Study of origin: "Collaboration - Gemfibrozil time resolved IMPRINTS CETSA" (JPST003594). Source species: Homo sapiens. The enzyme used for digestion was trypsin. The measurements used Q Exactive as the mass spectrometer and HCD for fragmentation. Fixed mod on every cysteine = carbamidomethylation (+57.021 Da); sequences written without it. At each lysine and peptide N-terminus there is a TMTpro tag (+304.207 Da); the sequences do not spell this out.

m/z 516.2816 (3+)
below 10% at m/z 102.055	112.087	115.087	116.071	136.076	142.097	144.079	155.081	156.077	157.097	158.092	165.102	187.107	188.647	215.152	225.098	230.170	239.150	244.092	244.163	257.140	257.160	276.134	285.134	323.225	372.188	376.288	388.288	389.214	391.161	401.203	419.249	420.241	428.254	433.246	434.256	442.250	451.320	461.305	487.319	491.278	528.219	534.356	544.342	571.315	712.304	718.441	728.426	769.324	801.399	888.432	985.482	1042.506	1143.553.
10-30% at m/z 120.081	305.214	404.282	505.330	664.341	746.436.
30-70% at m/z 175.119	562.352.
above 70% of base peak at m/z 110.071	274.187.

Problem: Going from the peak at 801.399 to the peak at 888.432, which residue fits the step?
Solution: A difference of 87.033 is observed; it matches serine (S), residue mass 87.032.

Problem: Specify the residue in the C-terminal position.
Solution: That is arginine (R).

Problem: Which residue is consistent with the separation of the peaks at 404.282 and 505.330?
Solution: Taking the difference yields 101.048, in agreement with threonine (T), residue mass 101.048.

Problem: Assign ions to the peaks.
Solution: y1 +R 175.119, y2 +V 274.187, y3 +D 389.214, y5 +FQ 664.341, y6 +H 801.399, y6^2 401.203, y7 +S 888.432, y8 +P 985.482, y9 +G 1042.506, y10 +T 1143.553, b1 +V 404.282, b2 +T 505.330, b3 +G 562.352, b5 +PS 746.436, b6^2 +H 442.250, y1-NH3 158.092, y2-NH3 257.160, y3-NH3 372.188, b2-H2O 487.319, b3-H2O 544.342, b5-H2O 728.426, b6-H2O^2 433.246, a1 376.288, a3 534.356, a5 718.441, GP internal 155.081, SH internal 225.098, QD internal 244.092, HF-CO internal 257.140, FQ internal 276.134, HF internal 285.134, FQD internal 391.161, HFQD internal 528.219, PSHFQD internal 712.304, imm. H 110.071, imm. R-NH3 112.087, imm. F 120.081, tag ion 305.214

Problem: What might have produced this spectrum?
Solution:
  VTGPSHFQDVR [confident, 99%]